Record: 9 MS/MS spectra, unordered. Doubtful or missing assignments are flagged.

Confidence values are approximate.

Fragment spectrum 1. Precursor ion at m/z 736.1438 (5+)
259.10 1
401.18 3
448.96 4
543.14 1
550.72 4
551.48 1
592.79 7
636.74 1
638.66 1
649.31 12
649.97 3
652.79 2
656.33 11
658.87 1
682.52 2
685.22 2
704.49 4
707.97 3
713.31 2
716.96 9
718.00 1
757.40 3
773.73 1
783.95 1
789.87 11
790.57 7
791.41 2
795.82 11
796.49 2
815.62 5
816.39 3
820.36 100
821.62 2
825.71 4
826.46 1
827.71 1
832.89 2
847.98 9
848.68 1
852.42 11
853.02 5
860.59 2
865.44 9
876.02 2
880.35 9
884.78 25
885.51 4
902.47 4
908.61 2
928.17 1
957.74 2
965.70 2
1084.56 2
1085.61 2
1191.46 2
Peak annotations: no ion series assigned
Best hit: none found
Observed mass: 3675.683 Da

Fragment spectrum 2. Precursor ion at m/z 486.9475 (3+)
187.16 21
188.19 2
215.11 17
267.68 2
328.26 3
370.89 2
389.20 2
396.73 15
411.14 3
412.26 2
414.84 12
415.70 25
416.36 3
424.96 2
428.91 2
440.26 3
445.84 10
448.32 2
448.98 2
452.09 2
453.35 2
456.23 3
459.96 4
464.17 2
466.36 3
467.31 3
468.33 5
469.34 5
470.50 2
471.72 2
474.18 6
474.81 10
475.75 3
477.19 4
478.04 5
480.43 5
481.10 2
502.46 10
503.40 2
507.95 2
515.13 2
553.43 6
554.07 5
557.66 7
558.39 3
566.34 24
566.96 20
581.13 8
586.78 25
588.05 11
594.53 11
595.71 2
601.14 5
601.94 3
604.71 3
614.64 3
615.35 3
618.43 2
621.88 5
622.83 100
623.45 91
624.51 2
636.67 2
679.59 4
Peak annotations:
y8++: 445.84
y9++: 502.46
y10++: 566.34
y11++: 622.83
y11+++: 415.70
b2+: 215.11
b3+: 328.26
b4+: 456.23
b7-H2O++: 396.73
a2+: 187.16
Best hit: TLIQLIQDSGSKR, probability 0.85
Modified residues: none
Elemental formula: C62H111N19O21
Bonds covered: 4 of 12
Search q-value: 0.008
Protein's organism: Chlamydomonas reinhardtii
Observed mass: 1457.821 Da

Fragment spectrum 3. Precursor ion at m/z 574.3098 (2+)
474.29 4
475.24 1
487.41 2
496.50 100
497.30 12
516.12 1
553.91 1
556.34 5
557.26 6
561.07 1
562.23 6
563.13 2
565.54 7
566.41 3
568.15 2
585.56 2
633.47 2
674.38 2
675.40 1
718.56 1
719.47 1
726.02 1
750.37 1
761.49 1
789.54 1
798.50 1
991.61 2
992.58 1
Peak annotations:
y9+: 991.61
y9++: 496.50
parent-H2O++: 565.54
y9+ isotope: 992.58
Best hit: GVPGYSLDAIR, probability 0.50
Observed mass: 1146.605 Da

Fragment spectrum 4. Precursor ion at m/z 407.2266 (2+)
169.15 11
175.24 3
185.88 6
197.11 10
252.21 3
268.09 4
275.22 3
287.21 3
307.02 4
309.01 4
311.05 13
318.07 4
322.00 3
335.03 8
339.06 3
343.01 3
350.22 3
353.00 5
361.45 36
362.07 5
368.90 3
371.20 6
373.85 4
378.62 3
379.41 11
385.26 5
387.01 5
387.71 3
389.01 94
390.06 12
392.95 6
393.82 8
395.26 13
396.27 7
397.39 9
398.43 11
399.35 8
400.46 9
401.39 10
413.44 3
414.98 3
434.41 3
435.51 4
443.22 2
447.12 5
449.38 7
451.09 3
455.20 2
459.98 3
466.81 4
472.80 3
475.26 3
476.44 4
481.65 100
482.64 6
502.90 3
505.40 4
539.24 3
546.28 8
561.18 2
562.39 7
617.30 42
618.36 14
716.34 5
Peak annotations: no ion series assigned
Best hit: not identified
Observed mass: 812.439 Da

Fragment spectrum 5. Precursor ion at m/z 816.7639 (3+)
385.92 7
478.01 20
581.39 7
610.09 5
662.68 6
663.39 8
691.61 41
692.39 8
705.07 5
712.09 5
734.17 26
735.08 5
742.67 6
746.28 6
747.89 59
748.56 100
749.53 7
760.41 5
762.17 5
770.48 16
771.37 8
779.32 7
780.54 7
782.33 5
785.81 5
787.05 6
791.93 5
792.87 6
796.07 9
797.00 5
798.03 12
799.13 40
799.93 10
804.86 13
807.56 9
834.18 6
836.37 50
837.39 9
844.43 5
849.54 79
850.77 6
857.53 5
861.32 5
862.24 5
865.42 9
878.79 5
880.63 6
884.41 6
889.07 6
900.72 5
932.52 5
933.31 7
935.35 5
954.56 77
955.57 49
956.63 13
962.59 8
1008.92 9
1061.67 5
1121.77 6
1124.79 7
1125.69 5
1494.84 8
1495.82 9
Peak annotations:
y6+: 770.48
y6++: 385.92
y7+: 857.53
y8+: 954.56
y8++: 478.01
y10+: 1124.79
y13++: 782.33
b9++: 581.39
b11++: 691.61
b12+: 1494.84
b12++: 747.89
y6+ isotope: 771.37
y8+ isotope: 955.57
y10+ isotope: 1125.69
Best hit: ERIPPEYLYYGIPSPWLQAR, probability 0.80
Observed mass: 2447.270 Da

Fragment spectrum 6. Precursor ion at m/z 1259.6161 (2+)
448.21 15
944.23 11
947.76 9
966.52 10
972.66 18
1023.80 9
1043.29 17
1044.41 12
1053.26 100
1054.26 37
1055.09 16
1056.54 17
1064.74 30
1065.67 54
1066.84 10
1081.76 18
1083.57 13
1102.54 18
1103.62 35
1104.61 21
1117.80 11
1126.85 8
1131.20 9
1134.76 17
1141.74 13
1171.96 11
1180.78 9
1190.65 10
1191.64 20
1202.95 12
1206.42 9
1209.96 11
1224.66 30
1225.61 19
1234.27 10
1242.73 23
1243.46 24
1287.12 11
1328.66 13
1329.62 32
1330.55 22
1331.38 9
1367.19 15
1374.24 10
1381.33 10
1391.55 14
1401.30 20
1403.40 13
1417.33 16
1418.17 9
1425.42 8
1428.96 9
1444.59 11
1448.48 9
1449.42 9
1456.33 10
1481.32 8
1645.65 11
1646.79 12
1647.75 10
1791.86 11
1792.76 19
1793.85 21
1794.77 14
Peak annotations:
y4+: 448.21
y11+: 1102.54
y13+: 1328.66
y17+: 1791.86
b11+: 1190.65
Best hit: SLNTIVVFSNDPEPC[Carbamidomethyl]GPATAPGFK, probability 0.45; LFSGEAEAEEAAAAAAEAEARRAAR, probability 0.20
Observed mass: 2517.218 Da

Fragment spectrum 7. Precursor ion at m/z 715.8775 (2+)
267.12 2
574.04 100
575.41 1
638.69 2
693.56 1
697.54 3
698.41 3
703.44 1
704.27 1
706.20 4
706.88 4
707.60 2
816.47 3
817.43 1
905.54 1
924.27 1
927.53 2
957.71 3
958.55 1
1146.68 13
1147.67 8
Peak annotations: no ion series assigned
Best hit: unknown
Observed mass: 1429.740 Da

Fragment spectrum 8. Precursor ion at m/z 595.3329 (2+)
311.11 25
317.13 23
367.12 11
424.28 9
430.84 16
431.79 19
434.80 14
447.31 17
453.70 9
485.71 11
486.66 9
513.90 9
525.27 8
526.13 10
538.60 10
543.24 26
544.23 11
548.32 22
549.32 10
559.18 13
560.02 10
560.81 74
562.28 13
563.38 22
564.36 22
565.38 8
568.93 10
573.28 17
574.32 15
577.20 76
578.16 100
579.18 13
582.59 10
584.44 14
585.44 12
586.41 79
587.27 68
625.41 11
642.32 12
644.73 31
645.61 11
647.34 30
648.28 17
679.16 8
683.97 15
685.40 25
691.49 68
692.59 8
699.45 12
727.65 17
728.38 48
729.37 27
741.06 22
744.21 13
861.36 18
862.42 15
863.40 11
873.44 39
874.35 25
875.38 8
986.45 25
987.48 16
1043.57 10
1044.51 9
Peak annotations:
y3+: 317.13
y5+: 543.24
y6+: 642.32
b4+: 548.32
b5+: 647.34
b7+: 873.44
b8+: 986.45
b9+: 1043.57
y5-H2O+: 525.27
parent-H2O++: 586.41
y5+ isotope: 544.23
b4+ isotope: 549.32
b7+ isotope: 874.35
b8+ isotope: 987.48
Best hit: RVYEVPELGK, probability 0.85
Modified residues: none
Elemental formula: C54H88N14O16
Bonds covered: 5 of 9
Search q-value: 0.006
Observed mass: 1188.651 Da

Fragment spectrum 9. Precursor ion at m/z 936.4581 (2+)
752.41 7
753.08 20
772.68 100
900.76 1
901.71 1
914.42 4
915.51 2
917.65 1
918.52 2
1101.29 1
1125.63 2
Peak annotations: no ion series assigned
Best hit: no peptide assigned
Observed mass: 1870.902 Da

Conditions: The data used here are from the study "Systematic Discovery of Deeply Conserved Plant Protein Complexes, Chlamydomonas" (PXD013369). Sample: Chlamydomonas reinhardtii. Protease: trypsin. The fragment scans are low resolution (about ±0.5 m/z).